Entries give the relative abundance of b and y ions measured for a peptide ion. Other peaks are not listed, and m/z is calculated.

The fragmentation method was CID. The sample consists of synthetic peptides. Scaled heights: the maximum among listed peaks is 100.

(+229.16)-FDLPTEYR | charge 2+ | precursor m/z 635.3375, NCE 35
mass=338.182;height=84 "y2"
mass=377.239;height=6 "b1"
mass=492.266;height=100 "b2"
mass=605.350;height=31 "b3"
mass=665.325;height=13 "y5"
mass=702.402;height=1 "b4"
mass=778.409;height=89 "y6"
mass=803.450;height=9 "b5"
mass=893.436;height=11 "y7"
mass=932.493;height=92 "b6"
mass=1095.556;height=10 "b7"

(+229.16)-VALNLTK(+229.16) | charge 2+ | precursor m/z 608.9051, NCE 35
mass=329.239;height=58 "b1"
mass=376.276;height=55 "y1"
mass=400.276;height=65 "b2"
mass=444.789;height=16 "y6^2"
mass=477.323;height=56 "y2"
mass=513.360;height=57 "b3"
mass=590.407;height=41 "y3"
mass=627.403;height=39 "b4"
mass=704.450;height=66 "y4"
mass=740.487;height=35 "b5"
mass=817.534;height=50 "y5"
mass=841.534;height=23 "b6"
mass=888.572;height=100 "y6"

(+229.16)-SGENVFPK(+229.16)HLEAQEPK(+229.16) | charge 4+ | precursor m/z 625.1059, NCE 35
mass=237.168;height=3 "y2^2"
mass=376.276;height=4 "y1"
mass=473.328;height=47 "y2"
mass=485.610;height=15 "b9^3"
mass=503.266;height=2 "b3"
mass=522.300;height=2 "y7^2"
mass=523.305;height=16 "b10^3"
mass=545.659;height=6 "y10^3"
mass=566.319;height=35 "b11^3"
mass=589.998;height=26 "b12^3"
mass=594.682;height=3 "y11^3"
mass=602.371;height=8 "y3"
mass=617.309;height=4 "b4"
mass=632.684;height=17 "b13^3"
mass=659.382;height=7 "b8^2"
mass=665.719;height=2 "y13^3"
mass=675.698;height=100 "b14^3"
mass=708.733;height=2 "y14^3"
mass=716.378;height=12 "b5"
mass=727.911;height=7 "b9^2"
mass=730.430;height=5 "y4"
mass=769.459;height=1 "y9^2"
mass=784.453;height=4 "b10^2"
mass=801.467;height=7 "y5"
mass=817.985;height=16 "y10^2"
mass=848.975;height=4 "b11^2"
mass=863.446;height=5 "b6"
mass=884.493;height=5 "b12^2"
mass=891.519;height=3 "y11^2"
mass=930.509;height=5 "y6"
mass=948.523;height=1 "b13^2"
mass=1013.044;height=4 "b14^2"

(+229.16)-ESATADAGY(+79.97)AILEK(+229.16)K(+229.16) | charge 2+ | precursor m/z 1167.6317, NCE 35
mass=359.213;height=6 "b1"
mass=376.276;height=12 "y1"
mass=446.245;height=5 "b2"
mass=517.282;height=7 "b3"
mass=618.330;height=13 "b4"
mass=689.367;height=9 "b5"
mass=701.909;height=1 "y7^2"
mass=730.420;height=2 "y8^2"
mass=733.534;height=25 "y2"
mass=765.938;height=12 "y9^2"
mass=804.394;height=100 "b6"
mass=823.452;height=4 "y10^2"
mass=858.971;height=5 "y11^2"
mass=862.576;height=16 "y3"
mass=875.431;height=11 "b7"
mass=909.494;height=4 "y12^2"
mass=932.452;height=6 "b8"
mass=945.013;height=2 "y13^2"
mass=975.660;height=25 "y4"
mass=979.997;height=11 "b14^2"
mass=988.529;height=18 "y14^2"
mass=1088.744;height=22 "y5"
mass=1159.781;height=7 "y6"
mass=1175.482;height=4 "b9"
mass=1246.519;height=7 "b10"
mass=1359.603;height=12 "b11"
mass=1402.811;height=5 "y7"
mass=1459.833;height=9 "y8"
mass=1472.687;height=9 "b12"
mass=1530.870;height=64 "y9"
mass=1601.730;height=12 "b13"
mass=1645.897;height=9 "y10"
mass=1716.934;height=7 "y11"
mass=1817.981;height=5 "y12"
mass=1889.019;height=3 "y13"
mass=1958.988;height=8 "b14"
mass=1976.051;height=4 "y14"

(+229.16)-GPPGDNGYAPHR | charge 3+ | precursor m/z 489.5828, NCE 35
mass=156.593;height=1 "y2^2"
mass=175.119;height=8 "y1"
mass=205.119;height=13 "y3^2"
mass=240.638;height=12 "y4^2"
mass=287.192;height=7 "b1"
mass=312.178;height=4 "y2"
mass=322.169;height=11 "y5^2"
mass=350.680;height=11 "y6^2"
mass=384.244;height=16 "b2"
mass=407.701;height=27 "y7^2"
mass=409.231;height=100 "y3"
mass=465.215;height=5 "y8^2"
mass=481.297;height=21 "b3"
mass=538.319;height=18 "b4"
mass=643.331;height=21 "y5"
mass=646.815;height=12 "b11^2"
mass=653.346;height=33 "b5"
mass=700.353;height=18 "y6"
mass=767.389;height=7 "b6"
mass=814.395;height=2 "y7"
mass=824.410;height=37 "b7"
mass=987.473;height=4 "b8"
mass=1058.510;height=4 "b9"

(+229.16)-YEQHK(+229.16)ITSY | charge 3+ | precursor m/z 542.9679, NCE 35
mass=182.081;height=4 "y1"
mass=269.113;height=10 "y2"
mass=370.161;height=5 "y3"
mass=393.234;height=3 "b1"
mass=394.200;height=27 "b4^2"
mass=483.245;height=68 "y4"
mass=489.285;height=21 "y6^2"
mass=522.276;height=37 "b2"
mass=553.314;height=4 "y7^2"
mass=572.829;height=100 "b5^2"
mass=629.371;height=68 "b6^2"
mass=650.335;height=21 "b3"
mass=679.895;height=10 "b7^2"
mass=723.411;height=3 "b8^2"
mass=840.503;height=8 "y5"

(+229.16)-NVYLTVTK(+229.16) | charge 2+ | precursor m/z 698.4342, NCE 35
mass=344.213;height=54 "b1"
mass=376.276;height=30 "y1"
mass=443.282;height=62 "b2"
mass=477.323;height=66 "y2"
mass=576.392;height=38 "y3"
mass=606.345;height=74 "b3"
mass=677.440;height=80 "y4"
mass=719.429;height=50 "b4"
mass=790.524;height=61 "y5"
mass=820.477;height=33 "b5"
mass=919.545;height=27 "b6"
mass=953.587;height=100 "y6"
mass=1020.593;height=17 "b7"
mass=1052.655;height=24 "y7"

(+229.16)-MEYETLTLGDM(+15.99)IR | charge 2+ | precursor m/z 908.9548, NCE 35
mass=288.203;height=3 "y2"
mass=361.211;height=18 "b1"
mass=435.238;height=23 "y3"
mass=467.755;height=1 "y8^2"
mass=490.253;height=55 "b2"
mass=550.265;height=3 "y4"
mass=582.800;height=1 "y10^2"
mass=607.287;height=12 "y5"
mass=653.317;height=25 "b3"
mass=664.332;height=3 "y11^2"
mass=720.371;height=11 "y6"
mass=728.853;height=2 "y12^2"
mass=782.359;height=60 "b4"
mass=821.419;height=19 "y7"
mass=883.407;height=33 "b5"
mass=934.503;height=9 "y8"
mass=996.491;height=45 "b6"
mass=1035.550;height=28 "y9"
mass=1097.539;height=37 "b7"
mass=1164.593;height=13 "y10"
mass=1210.623;height=14 "b8"
mass=1267.644;height=12 "b9"
mass=1327.656;height=25 "y11"
mass=1382.671;height=100 "b10"
mass=1456.699;height=14 "y12"
mass=1529.707;height=6 "b11"
mass=1642.791;height=8 "b12"

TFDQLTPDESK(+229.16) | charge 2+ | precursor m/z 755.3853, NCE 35
mass=364.150;height=3 "b3"
mass=376.276;height=14 "y1"
mass=402.719;height=1 "y5^2"
mass=463.308;height=6 "y2"
mass=492.209;height=4 "b4"
mass=573.814;height=7 "y8^2"
mass=592.350;height=6 "y3"
mass=605.293;height=12 "b5"
mass=631.327;height=7 "y9^2"
mass=704.862;height=3 "y10^2"
mass=706.341;height=35 "b6"
mass=707.377;height=16 "y4"
mass=803.393;height=7 "b7"
mass=804.430;height=100 "y5"
mass=905.478;height=41 "y6"
mass=918.420;height=2 "b8"
mass=1018.562;height=11 "y7"
mass=1047.463;height=2 "b9"
mass=1134.495;height=7 "b10"
mass=1146.620;height=1 "y8"

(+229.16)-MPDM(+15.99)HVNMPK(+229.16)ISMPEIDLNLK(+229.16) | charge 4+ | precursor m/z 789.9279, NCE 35
mass=302.205;height=1 "y3^2"
mass=358.747;height=2 "y4^2"
mass=361.211;height=6 "b1"
mass=376.276;height=54 "y1"
mass=416.260;height=1 "y5^2"
mass=429.196;height=24 "b5^2"
mass=458.263;height=2 "b2"
mass=472.803;height=4 "y6^2"
mass=478.730;height=26 "b6^2"
mass=489.360;height=38 "y2"
mass=535.752;height=21 "b7^2"
mass=552.621;height=5 "b10^3"
mass=573.290;height=59 "b3"
mass=585.850;height=13 "y8^2"
mass=590.315;height=12 "b11^3"
mass=601.272;height=28 "b8^2"
mass=603.403;height=55 "y3"
mass=619.326;height=11 "b12^3"
mass=620.374;height=8 "y12^3"
mass=649.798;height=3 "b9^2"
mass=651.370;height=8 "y9^2"
mass=652.725;height=7 "y13^3"
mass=663.006;height=36 "b13^3"
mass=694.886;height=4 "y10^2"
mass=695.357;height=5 "b14^3"
mass=696.405;height=5 "y14^3"
mass=716.487;height=25 "y4"
mass=720.326;height=14 "b4"
mass=734.419;height=19 "y15^3"
mass=738.371;height=16 "b15^3"
mass=751.429;height=6 "y11^2"
mass=767.442;height=16 "y16^3"
mass=776.066;height=33 "b16^3"
mass=813.129;height=9 "y17^3"
mass=814.408;height=100 "b17^3"
mass=828.427;height=3 "b10^2"
mass=831.514;height=33 "y5"
mass=852.103;height=73 "b18^3"
mass=857.385;height=15 "b5"
mass=862.140;height=18 "y18^3"
mass=884.969;height=13 "b11^2"
mass=890.117;height=57 "b19^3"
mass=900.483;height=5 "y19^3"
mass=927.812;height=18 "b20^3"
mass=928.485;height=63 "b12^2"
mass=930.057;height=6 "y12^2"
mass=932.834;height=3 "y20^3"
mass=944.598;height=10 "y6"
mass=956.453;height=5 "b6"
mass=978.584;height=53 "y13^2"
mass=994.006;height=18 "b13^2"
mass=1042.532;height=3 "b14^2"
mass=1044.104;height=12 "y14^2"
mass=1070.496;height=5 "b7"
mass=1073.640;height=4 "y7"
mass=1101.125;height=53 "y15^2"
mass=1107.053;height=26 "b15^2"
mass=1150.660;height=8 "y16^2"
mass=1163.595;height=5 "b16^2"
mass=1170.693;height=15 "y8"
mass=1201.536;height=2 "b8"
mass=1219.189;height=2 "y17^2"
mass=1221.109;height=7 "b17^2"
mass=1277.651;height=4 "b18^2"
mass=1301.734;height=2 "y9"
mass=1334.672;height=1 "b19^2"
mass=1350.220;height=1 "y19^2"
mass=1388.766;height=2 "y10"

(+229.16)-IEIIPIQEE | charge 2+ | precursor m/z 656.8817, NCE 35
mass=277.103;height=5 "y2"
mass=343.254;height=2 "b1"
mass=405.162;height=5 "y3"
mass=585.381;height=5 "b3"
mass=615.298;height=76 "y5"
mass=698.465;height=100 "b4"
mass=728.383;height=3 "y6"
mass=908.602;height=12 "b6"
mass=1036.660;height=18 "b7"

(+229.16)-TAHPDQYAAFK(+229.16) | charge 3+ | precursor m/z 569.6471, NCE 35
mass=262.176;height=4 "y2^2"
mass=270.161;height=1 "b3^2"
mass=331.218;height=1 "b1"
mass=333.213;height=1 "y4^2"
mass=376.276;height=83 "y1"
mass=402.255;height=5 "b2"
mass=414.744;height=3 "y5^2"
mass=440.230;height=95 "b6^2"
mass=478.774;height=14 "y6^2"
mass=521.761;height=100 "b7^2"
mass=523.344;height=65 "y2"
mass=536.287;height=11 "y7^2"
mass=539.314;height=67 "b3"
mass=557.280;height=98 "b8^2"
mass=584.814;height=28 "y8^2"
mass=592.799;height=79 "b9^2"
mass=594.381;height=63 "y3"
mass=653.343;height=5 "y9^2"
mass=665.418;height=51 "y4"
mass=666.333;height=25 "b10^2"
mass=688.862;height=3 "y10^2"
mass=751.394;height=12 "b5"
mass=828.482;height=16 "y5"
mass=879.452;height=9 "b6"
mass=956.540;height=8 "y6"

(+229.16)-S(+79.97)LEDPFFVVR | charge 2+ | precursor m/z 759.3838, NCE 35
mass=274.187;height=2 "y2"
mass=373.256;height=2 "y3"
mass=397.169;height=6 "b1"
mass=510.253;height=2 "b2"
mass=520.324;height=3 "y4"
mass=639.295;height=9 "b3"
mass=667.393;height=3 "y5"
mass=764.445;height=100 "y6"
mass=879.472;height=12 "y7"
mass=998.443;height=4 "b6"
mass=1008.515;height=6 "y8"
mass=1121.599;height=11 "y9"
mass=1145.512;height=3 "b7"
mass=1244.580;height=6 "b8"
mass=1343.649;height=3 "b9"